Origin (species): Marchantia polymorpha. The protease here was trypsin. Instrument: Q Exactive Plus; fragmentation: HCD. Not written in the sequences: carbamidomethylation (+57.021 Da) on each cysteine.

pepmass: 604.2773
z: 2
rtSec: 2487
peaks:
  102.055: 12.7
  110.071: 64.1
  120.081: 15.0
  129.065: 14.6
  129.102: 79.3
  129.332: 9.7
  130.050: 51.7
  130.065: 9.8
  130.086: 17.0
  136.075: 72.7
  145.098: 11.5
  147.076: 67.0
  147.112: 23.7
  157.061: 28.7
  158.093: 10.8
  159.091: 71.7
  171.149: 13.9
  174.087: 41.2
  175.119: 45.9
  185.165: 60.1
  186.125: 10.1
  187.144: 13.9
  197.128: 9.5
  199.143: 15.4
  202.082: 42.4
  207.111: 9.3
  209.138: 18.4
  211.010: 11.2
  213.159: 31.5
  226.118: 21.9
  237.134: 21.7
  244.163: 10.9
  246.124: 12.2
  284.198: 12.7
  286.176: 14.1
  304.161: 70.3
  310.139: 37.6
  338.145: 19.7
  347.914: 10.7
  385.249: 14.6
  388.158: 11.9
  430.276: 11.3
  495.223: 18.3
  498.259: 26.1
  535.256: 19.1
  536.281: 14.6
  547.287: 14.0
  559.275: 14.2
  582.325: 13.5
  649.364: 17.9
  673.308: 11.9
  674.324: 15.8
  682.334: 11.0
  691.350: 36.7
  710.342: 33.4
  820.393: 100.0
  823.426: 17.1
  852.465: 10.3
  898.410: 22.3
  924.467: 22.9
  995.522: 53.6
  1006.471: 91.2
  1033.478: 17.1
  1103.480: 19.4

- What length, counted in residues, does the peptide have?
  9 residues in total.

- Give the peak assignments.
  imm E at 102.06; y1-H2O at 129.07; y1-NH3 at 130.05; imm Y at 136.08; y1 at 147.08; imm W at 159.09; a2 at 174.09; b2 at 202.08; internal PQ at 226.12; y2 at 310.14; b3 at 388.16; y7-NH3 2+ at 495.22; b5 at 673.31; y5-NH3 at 674.32; y5 at 691.35; y6 at 820.39; b7 at 898.41; y7 at 1006.47

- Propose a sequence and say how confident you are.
  NSWERPQYQ, 99%

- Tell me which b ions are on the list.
  b2, b3, b5 and b7.

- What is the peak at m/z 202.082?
  Identity of m/z 202.082: b2 - the first 2 residues (NS), charge 1+.

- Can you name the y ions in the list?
  y1, y2, y5, y6 and y7.